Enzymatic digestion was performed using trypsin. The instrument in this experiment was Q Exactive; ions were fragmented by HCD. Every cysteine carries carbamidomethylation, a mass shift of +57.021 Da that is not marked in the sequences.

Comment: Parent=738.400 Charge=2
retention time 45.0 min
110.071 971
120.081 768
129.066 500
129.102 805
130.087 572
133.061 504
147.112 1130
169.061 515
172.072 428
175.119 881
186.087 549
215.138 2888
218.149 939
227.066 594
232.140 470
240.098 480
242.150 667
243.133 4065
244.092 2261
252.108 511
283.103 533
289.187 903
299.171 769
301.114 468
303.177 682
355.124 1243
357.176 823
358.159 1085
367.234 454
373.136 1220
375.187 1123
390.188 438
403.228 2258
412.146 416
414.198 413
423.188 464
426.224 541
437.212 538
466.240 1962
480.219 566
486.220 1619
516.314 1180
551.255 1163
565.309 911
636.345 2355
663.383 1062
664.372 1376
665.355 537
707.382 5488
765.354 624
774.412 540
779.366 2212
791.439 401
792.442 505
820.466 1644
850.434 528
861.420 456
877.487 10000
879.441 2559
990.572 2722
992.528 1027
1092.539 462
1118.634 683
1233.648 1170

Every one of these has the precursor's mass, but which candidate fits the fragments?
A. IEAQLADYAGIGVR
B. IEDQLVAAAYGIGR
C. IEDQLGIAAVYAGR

C. Matched b and y ions by option: 4 for A, 12 for B and 15 for C.

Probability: 99%
Marked peaks: 129.066 = int AG, 175.119 = y(1), 215.138 = a(2), 232.140 = y(2), 242.150 = int QL, 243.133 = b(2), 244.092 = int DQ, 299.171 = int QLG, 303.177 = y(3), 355.124 = int EDQ-H2O, 357.176 = int DQL, 358.159 = b(3), 373.136 = int EDQ, 414.198 = int DQLG, 466.240 = y(4), 486.220 = b(4), 565.309 = y(5), 636.345 = y(6), 707.382 = y(7), 820.466 = y(8), 877.487 = y(9), 990.572 = y(10), 1118.634 = y(11), 1233.648 = y(12)